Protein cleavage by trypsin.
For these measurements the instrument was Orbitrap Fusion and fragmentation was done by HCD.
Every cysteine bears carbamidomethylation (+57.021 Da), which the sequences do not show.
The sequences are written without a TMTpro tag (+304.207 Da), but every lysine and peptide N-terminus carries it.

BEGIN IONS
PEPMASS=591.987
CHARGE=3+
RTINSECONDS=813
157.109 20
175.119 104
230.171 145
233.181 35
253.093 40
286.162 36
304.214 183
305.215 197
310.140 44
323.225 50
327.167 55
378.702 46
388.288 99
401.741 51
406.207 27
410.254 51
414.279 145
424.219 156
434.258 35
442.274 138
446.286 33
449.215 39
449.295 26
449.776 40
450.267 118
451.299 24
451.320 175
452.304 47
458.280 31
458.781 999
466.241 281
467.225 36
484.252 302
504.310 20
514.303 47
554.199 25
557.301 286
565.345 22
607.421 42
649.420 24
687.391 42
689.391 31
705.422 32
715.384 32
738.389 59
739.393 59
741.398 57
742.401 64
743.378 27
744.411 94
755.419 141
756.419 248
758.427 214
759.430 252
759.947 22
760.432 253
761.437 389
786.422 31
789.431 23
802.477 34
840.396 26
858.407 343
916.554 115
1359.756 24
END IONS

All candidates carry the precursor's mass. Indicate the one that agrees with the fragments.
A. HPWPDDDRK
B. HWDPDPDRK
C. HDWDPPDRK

Answer: C
Matching b and y ions: 4 for A, 6 for B and 10 for C.

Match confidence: near certain, 99%
Fragment matches: y1 = 451.320, y2 = 607.421, y2 2+ = 304.214, y4 2+ = 410.254, y5 = 916.554, y5 2+ = 458.781, b1 = 442.274, b2 = 557.301, b3 = 743.378, b4 = 858.407, y3-NH3 = 705.422, y4-NH3 = 802.477, y4-NH3 2+ = 401.741, y5-H2O 2+ = 449.776, y5-NH3 2+ = 450.267, b4-H2O = 840.396, a1 = 414.279, a3 = 715.384, int(DPP) = 310.140, int(PPDR) = 466.241, whole tag = 305.215